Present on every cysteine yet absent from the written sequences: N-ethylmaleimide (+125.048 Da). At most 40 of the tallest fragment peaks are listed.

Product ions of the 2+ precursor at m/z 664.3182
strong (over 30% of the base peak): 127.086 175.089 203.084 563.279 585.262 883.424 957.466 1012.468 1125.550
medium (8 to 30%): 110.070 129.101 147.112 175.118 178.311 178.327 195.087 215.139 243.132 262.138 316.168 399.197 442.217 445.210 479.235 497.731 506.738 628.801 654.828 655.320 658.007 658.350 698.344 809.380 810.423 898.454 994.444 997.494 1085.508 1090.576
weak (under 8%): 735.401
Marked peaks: 110.07 (imm H), 129.10 (y1-H2O), 147.11 (y1), 175.09 (a2), 203.08 (b2), 215.14 (internal LE-CO), 243.13 (internal LE), 262.14 (y2), 316.17 (b3), 399.20 (y3), 442.22 (y8(2+)), 445.21 (b4), 497.73 (y9-H2O(2+)), 506.74 (y9(2+)), 563.28 (y10(2+)), 585.26 (y5), 628.80 (y11(2+)), 698.34 (y6), 809.38 (y7-NH3), 883.42 (y8), 1012.47 (y9), 1125.55 (y10)
Peptide candidates:
1. AMLEGQLGEHDK | 0.99
Elemental formula: C55H90N16O20S
Calculated monoisotopic mass: 1326.6238 Da
Mass error: -1.5 ppm
Bond coverage: 9 of 11
Neutral mass: 1326.622 Da
Cleavage: one end was not made by the enzyme

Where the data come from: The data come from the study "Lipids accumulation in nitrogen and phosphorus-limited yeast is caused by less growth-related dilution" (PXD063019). Organisms in this study: Yarrowia lipolytica and Rhodotorula toruloides. The sample: strain: IFO0880; material: cells; method: label-free data-dependent acquisition, Orbitrap Fusion Lumos. For digestion, trypsin was used. The experiment used HCD for fragmentation.